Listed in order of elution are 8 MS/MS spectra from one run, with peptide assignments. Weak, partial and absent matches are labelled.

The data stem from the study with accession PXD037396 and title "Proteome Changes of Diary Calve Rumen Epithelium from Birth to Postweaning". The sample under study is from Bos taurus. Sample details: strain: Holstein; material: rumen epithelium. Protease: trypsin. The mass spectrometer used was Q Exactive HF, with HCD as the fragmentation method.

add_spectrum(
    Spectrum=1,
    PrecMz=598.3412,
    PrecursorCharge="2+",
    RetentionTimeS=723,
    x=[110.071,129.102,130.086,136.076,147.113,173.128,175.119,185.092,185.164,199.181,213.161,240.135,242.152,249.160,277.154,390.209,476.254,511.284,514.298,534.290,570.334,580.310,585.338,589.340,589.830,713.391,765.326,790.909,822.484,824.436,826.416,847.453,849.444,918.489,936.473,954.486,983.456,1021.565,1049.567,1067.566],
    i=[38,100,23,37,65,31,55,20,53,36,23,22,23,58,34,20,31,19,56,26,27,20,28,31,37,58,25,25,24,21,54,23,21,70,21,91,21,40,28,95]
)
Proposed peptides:
1) KLQSQIETVK with a sodium ion in place of a proton (+21.982 Da); the site is not settled, probability 0.90
Precursor neutral mass: 1194.668 Da
Ion assignments: 129.102 (y1-H2O), 130.086 (y1-NH3), 147.113 (y1), 534.290 (y9^2), 585.338 (b5), 589.340 (prec-H2O^2), 589.830 (prec-NH3^2), 826.416 (y7), 849.444 (b7), 936.473 (y8-H2O), 954.486 (y8), 1021.565 (a9), 1049.567 (b9), 1067.566 (y9)

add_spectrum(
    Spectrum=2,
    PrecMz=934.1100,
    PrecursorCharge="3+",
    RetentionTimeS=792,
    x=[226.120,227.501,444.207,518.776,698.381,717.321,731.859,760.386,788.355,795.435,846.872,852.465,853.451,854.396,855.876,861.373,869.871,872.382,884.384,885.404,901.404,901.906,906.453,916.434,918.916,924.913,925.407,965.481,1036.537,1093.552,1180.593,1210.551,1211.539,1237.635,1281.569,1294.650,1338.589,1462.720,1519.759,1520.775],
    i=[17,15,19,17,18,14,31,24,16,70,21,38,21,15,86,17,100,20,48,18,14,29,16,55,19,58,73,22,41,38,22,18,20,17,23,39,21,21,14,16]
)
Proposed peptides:
1) GAP[+15.9949]GEKGEGGP[+15.9949]P[+15.9949]GAAGPAGGSGP[+15.9949]AGPP[+15.9949]GPQGVK, probability 0.30
Precursor neutral mass: 2799.308 Da
Ion assignments: 226.120 (int(PQ)), 444.207 (int(EKGE)), 518.776 (y11^2), 698.381 (y7), 731.859 (y17^2), 760.386 (y18^2), 795.435 (y8), 852.465 (y9), 854.396 (b21^2), 906.453 (y10-NH3), 916.434 (y22^2), 1036.537 (y11), 1093.552 (y12), 1180.593 (y13), 1210.551 (b14), 1237.635 (y14), 1281.569 (b15), 1294.650 (y15), 1338.589 (b16), 1462.720 (y17), 1519.759 (y18), 1520.775 (y18 isotope)

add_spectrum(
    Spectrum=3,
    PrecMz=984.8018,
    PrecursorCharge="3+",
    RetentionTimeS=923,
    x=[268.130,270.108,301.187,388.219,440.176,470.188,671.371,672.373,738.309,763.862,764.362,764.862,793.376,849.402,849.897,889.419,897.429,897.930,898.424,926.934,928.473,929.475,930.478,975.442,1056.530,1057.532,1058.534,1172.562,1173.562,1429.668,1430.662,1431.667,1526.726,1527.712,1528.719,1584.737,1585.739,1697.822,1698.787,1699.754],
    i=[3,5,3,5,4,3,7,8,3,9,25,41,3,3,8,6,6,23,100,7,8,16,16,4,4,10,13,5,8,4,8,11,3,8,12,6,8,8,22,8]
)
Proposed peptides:
1) GLP[+15.9949]GEP[+15.9949]GPP[+15.9949]GPPGPP[+15.9949]GVP[+15.9949]GSDGIDGDKGP[+15.9949]PGK, probability 0.15
2) GLP[+15.9949]GEP[+15.9949]GPPGPP[+15.9949]GPP[+15.9949]GVP[+15.9949]GSDGIDGDKGP[+15.9949]PGK, probability 0.15
The peaks do not settle the modification site.
Precursor neutral mass: 2951.384 Da
Ion assignments (top candidate): 301.187 (y3), 764.362 (y16^2), 764.862 (y16^2 isotope), 849.402 (y18^2), 889.419 (b10-H2O), 897.930 (y19^2), 1056.530 (y11), 1527.712 (y16), 1528.719 (y16 isotope), 1584.737 (y17), 1585.739 (y17 isotope), 1697.822 (y18)

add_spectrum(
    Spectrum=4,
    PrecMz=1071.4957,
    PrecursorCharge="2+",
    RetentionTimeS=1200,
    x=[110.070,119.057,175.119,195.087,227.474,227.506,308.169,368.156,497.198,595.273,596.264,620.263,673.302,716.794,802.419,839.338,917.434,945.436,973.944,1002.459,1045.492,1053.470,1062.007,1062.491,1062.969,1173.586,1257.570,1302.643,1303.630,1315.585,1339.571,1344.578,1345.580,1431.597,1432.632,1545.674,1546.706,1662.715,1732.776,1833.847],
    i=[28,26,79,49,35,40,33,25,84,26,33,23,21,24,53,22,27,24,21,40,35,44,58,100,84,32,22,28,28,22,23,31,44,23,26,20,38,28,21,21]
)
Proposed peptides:
1) HGLTADEDEKQDTEIFHR at M+1, probability 0.99
Calculated mass: 2139.9821 Da
Bond coverage: 11 of 17
Precursor neutral mass: 2140.977 Da (M+1 peak)
Ion assignments: 110.070 (H immonium), 175.119 (y1), 195.087 (b2), 308.169 (b3), 595.273 (b6), 802.419 (y6), 839.338 (b8), 917.434 (y7), 973.944 (y16^2), 1002.459 (y17^2), 1045.492 (y8), 1062.007 (prec-H2O^2), 1062.491 (prec-NH3^2), 1173.586 (y9), 1302.643 (y10), 1339.571 (b12), 1546.706 (y12), 1732.776 (y14), 1833.847 (y15)

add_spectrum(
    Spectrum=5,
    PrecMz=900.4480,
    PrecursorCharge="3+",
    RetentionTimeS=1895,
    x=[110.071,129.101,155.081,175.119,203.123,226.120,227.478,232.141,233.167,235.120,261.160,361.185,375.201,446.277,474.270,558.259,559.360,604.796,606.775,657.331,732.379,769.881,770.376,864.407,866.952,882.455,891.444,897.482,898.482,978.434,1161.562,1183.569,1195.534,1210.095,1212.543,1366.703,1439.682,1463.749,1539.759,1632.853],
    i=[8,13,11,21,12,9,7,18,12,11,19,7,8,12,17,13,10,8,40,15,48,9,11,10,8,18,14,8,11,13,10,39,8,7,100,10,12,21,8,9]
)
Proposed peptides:
1) MVNSFGSSGVTPAPPGVDTPSPSRPEK at M+1, probability 0.55
Precursor neutral mass: 2698.322 Da (M+1 peak)
Ion assignments: 129.101 (y1-H2O), 203.123 (a2), 732.379 (y14^2), 866.952 (y17^2), 897.482 (y8), 898.482 (y8 isotope), 1366.703 (y13), 1463.749 (y14)

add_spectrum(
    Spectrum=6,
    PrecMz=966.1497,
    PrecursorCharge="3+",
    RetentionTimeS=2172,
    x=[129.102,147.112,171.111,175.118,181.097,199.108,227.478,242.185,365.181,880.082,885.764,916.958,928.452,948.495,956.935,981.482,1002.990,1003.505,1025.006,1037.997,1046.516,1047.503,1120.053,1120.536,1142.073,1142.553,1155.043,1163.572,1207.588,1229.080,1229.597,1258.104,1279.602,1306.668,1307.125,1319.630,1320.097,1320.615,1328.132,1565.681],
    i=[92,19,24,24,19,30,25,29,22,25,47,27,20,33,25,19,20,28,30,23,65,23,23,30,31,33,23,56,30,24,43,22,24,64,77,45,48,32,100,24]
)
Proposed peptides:
1) LKPTMSFSATSASSLAR[+0.9840]EEREPSISGR, probability 0.35
Precursor neutral mass: 2895.427 Da
Ion assignments: 175.118 (y1), 242.185 (b2), 916.958 (y17^2), 928.452 (y26^3), 1002.990 (y19^2), 1037.997 (y20-NH3^2), 1046.516 (y20^2), 1047.503 (b10-NH3), 1120.053 (y21^2), 1142.553 (y10-NH3), 1155.043 (y22-NH3^2), 1163.572 (y22^2), 1229.080 (y23^2), 1279.602 (y24^2), 1319.630 (y25-NH3^2), 1328.132 (y25^2)

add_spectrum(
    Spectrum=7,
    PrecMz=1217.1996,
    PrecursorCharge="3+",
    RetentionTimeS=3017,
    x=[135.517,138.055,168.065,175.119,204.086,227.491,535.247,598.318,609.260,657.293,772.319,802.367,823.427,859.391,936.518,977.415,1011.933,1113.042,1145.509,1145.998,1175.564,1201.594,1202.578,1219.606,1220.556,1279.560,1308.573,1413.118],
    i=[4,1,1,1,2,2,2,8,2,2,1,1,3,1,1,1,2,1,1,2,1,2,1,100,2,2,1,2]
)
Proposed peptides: unassigned
Precursor neutral mass: 3648.577 Da

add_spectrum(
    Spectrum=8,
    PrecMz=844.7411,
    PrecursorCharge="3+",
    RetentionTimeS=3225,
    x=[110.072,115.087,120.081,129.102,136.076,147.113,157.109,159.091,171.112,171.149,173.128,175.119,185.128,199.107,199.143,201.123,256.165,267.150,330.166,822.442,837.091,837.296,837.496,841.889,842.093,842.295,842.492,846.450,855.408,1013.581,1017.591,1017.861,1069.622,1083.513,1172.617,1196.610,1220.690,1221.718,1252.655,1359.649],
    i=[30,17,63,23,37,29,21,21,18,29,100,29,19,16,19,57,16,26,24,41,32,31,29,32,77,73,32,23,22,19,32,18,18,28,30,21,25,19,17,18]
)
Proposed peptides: not identified
Precursor neutral mass: 2531.201 Da